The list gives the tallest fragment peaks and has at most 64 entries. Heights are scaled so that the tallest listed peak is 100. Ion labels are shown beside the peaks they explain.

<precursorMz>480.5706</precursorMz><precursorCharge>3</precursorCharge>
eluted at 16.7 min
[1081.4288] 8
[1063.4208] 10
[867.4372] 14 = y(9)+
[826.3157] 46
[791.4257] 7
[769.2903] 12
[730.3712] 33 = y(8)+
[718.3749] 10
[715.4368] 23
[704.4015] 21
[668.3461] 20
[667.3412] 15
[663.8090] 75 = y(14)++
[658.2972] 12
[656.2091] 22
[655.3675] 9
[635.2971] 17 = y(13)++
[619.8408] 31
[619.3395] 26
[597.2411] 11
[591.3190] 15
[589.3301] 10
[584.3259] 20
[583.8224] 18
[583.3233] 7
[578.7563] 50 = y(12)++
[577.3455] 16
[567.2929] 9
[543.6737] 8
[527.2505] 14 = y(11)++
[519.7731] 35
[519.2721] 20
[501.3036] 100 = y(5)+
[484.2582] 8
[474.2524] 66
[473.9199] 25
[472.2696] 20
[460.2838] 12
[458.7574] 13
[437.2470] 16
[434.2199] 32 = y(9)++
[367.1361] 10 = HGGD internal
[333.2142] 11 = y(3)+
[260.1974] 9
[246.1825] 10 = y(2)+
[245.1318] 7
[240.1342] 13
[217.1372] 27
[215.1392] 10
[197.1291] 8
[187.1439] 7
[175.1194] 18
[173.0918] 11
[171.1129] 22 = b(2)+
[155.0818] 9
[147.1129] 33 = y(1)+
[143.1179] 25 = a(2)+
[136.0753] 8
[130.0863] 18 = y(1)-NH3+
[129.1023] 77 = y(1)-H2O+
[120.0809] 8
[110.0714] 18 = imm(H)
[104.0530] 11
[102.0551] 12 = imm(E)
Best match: LGICGEHGGDPASVK, 99%
Mass error: +1.7 ppm
Share of listed intensity explained: 43%
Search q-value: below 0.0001
Source protein: Pyruvate, phosphate dikinase (Amuc_1974, B2UNS1)
Residues: 868-882
Taxon: Akkermansia muciniphila

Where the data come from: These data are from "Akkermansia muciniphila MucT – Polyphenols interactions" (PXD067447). The sample was prepared from Akkermansia muciniphila ATCC BAA-835. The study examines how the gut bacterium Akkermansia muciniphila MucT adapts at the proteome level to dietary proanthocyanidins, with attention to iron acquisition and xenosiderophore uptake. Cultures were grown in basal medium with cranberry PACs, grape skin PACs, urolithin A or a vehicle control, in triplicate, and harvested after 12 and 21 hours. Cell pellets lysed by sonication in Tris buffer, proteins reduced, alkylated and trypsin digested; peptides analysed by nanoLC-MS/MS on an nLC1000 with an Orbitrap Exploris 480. Recorded for this sample: strain: MucT (ATCC BAA-835); material: cells; medium: basal medium; treatment: vehicle control; time: 12 h. The enzyme used for digestion was trypsin. The mass spectrometer used was Orbitrap Exploris 480, with HCD as the fragmentation method.